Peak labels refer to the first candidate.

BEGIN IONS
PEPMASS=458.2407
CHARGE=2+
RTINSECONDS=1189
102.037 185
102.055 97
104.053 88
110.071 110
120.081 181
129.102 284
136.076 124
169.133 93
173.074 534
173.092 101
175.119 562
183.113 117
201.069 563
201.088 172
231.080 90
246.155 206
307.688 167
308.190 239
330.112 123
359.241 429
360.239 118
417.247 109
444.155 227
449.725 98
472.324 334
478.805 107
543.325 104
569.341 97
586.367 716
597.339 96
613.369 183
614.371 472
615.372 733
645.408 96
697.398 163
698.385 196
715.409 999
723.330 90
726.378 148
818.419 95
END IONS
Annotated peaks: y1 = 175.119; y2 = 246.155; y3 = 359.241; y4 = 472.324; y5 = 586.367; y6 = 715.409; y7 = 818.419; b2 = 201.069; b3 = 330.112; b4 = 444.155; y5-NH3 = 569.341; y6-H2O = 697.398; y6-NH3 = 698.385; a2 = 173.074; p-NH3++ = 449.725; immonium E = 102.055
Match: (+26)-ACENIIAR
Est. probability: 0.90
Modifications: an acetaldehyde adduct on the N-terminus
Mass error: +2.7 ppm
Share of listed intensity explained: 56%
Bond coverage: 7 of 7
Protein match: Tryptophanase (Amuc_1995, B2UP35)
Position in protein: 115-122
Residues whose order the peaks leave open: none

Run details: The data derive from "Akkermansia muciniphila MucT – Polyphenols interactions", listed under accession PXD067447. The sample material stems from Akkermansia muciniphila ATCC BAA-835. Recorded for this sample: strain: MucT (ATCC BAA-835); material: cells; medium: basal medium; treatment: vehicle control; time: 21 h. The protease here was trypsin. MS instrument: Orbitrap Exploris 480 | fragmentation: HCD.